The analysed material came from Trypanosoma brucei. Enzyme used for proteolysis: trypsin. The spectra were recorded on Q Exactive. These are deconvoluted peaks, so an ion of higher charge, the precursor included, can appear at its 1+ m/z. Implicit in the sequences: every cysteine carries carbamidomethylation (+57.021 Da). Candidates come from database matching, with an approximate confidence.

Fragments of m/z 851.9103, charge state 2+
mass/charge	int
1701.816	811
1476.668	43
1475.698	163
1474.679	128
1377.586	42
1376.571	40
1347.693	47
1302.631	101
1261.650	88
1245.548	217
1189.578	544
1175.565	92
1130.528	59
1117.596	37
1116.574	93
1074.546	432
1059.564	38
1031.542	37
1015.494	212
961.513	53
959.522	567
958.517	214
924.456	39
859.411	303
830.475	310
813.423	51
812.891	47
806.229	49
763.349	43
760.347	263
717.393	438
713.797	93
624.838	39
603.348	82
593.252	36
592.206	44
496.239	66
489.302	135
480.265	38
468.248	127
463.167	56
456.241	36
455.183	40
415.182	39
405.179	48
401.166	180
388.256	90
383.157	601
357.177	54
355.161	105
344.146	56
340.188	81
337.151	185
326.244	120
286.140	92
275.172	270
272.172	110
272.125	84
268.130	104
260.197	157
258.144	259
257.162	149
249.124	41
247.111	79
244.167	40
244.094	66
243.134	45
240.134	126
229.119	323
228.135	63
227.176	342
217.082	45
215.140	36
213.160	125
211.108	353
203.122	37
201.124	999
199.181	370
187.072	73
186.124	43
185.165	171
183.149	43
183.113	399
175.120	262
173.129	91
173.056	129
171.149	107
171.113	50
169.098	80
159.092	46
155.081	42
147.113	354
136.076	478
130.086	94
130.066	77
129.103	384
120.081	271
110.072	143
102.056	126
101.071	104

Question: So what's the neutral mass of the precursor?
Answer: Neutral mass = 2 × (m/z − 1.00728) = 1701.806 Da.

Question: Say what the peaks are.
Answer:
y1: 147.113
y2: 275.172
y3: 388.256
y4: 489.302
y5: 603.348
y6: 717.393
y7: 830.475
y8: 959.522
y8^2+: 480.265
y9: 1074.546
y10: 1189.578
b2: 229.119
b3: 286.140
b4: 401.166
y1-18: 129.103
y1-17: 130.086
y2-18: 257.162
b2-18: 211.108
b3-18: 268.130
b4-18: 383.157
b5-18: 496.239
a1: 102.056
a2: 201.124
a3: 258.144
GD internal: 173.056
TI internal: 215.140
IN internal: 228.135
EI internal: 243.134
VGD internal: 272.125
DLD internal: 344.146
EIN internal: 357.177
immonium Q: 101.071

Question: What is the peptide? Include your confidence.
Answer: {"EVGDLDDEINNTIQK": 0.99}

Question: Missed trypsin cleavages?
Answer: None.

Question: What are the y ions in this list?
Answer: y1, y2, y3, y4, y5, y6, y7, y8, y9 and y10.

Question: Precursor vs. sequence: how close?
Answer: Calculated m/z: 851.9101; error: +0.2 ppm.